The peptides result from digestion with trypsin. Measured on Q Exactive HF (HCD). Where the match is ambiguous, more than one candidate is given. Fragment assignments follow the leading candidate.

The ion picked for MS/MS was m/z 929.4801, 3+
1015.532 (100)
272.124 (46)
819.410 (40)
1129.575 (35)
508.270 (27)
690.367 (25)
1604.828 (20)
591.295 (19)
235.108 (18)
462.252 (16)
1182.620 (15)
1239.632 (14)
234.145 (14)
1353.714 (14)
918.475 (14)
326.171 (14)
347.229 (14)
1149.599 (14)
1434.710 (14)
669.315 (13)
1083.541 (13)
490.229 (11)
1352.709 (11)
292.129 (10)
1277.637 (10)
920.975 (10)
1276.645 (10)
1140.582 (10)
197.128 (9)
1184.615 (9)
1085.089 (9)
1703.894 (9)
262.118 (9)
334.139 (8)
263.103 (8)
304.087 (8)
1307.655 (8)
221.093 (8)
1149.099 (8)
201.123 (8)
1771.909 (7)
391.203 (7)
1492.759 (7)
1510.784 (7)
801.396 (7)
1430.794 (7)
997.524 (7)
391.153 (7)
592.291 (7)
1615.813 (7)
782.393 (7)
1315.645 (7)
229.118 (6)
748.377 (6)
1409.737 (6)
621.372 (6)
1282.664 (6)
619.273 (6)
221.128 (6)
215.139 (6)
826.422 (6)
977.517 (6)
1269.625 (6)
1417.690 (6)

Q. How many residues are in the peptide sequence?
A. Number of residues: 26.

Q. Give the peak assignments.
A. 234.15 y2; 347.23 y3; 462.25 y4; 591.30 y5; 690.37 y6; 819.41 y7; 918.48 y8; 1015.53 y9; 508.27 y9(2+); 1129.58 y10; 1276.65 y11; 1434.71 y13; 1604.83 y15; 1703.89 y16; 920.98 y17(2+); 977.52 y18(2+); 1149.10 y21(2+); 1184.62 y22(2+); 272.12 b3; 490.23 b5; 619.27 b6; 1083.54 b10; 1182.62 b11; 1239.63 b12; 1352.71 b13; 1409.74 b14; 1510.78 b15; 1771.91 b17; 801.40 y7-H2O; 997.52 y9-H2O; 1417.69 y13-NH3; 1140.58 y21-NH3(2+); 1492.76 b15-H2O; 197.13 int PV; 201.12 int LS; 215.14 int LT; 229.12 int VE; 235.11 int DF-CO; 262.12 int FN; 263.10 int DF; 326.17 int PVE; 334.14 int DFA; 1149.60 y21(2+) isotope; 1277.64 y11 isotope; 1353.71 b13 isotope

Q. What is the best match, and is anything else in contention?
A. GVDFAELTLHVGLGTFNPVEVEDLSK (confidence 0.99)

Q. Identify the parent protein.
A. S-adenosylmethionine:tRNA ribosyltransferase-isomerase (queA, A0A1H4JHN1, Maribacter dokdonensis), residues 204 to 229.

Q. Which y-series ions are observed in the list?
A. y2, y3, y4, y5, y6, y7, y8, y9, y10, y11, y13, y15, y16, y17, y18, y21 and y22.

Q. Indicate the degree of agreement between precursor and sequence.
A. The deviation from the calculated m/z of 929.4798 is +0.4 ppm.